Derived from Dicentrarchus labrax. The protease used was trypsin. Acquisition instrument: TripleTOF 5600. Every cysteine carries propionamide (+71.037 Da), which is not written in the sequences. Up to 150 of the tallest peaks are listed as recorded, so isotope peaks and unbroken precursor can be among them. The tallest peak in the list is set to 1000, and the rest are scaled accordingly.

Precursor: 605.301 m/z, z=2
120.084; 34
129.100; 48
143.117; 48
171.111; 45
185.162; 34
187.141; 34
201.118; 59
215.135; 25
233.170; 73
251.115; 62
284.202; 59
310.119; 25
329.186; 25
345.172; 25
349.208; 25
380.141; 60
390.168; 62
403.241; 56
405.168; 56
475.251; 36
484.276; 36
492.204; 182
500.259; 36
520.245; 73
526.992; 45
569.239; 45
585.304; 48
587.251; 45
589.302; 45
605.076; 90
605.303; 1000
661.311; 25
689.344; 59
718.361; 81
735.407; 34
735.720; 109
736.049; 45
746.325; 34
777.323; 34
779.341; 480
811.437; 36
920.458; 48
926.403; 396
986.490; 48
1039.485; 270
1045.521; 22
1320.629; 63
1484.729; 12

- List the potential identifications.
  AVLFCLSDDR
ID confidence: confident, 99%

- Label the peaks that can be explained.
  143.117,a2
171.111,b2
284.202,b3
390.168,y6^2
405.168,y3
492.204,y4
520.245,y8^2
605.303,precursor^2
779.341,y6
920.458,b8
926.403,y7
1039.485,y8

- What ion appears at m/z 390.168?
  m/z 390.168: y6^2, the last 6 residues (CLSDDR), charge 2+.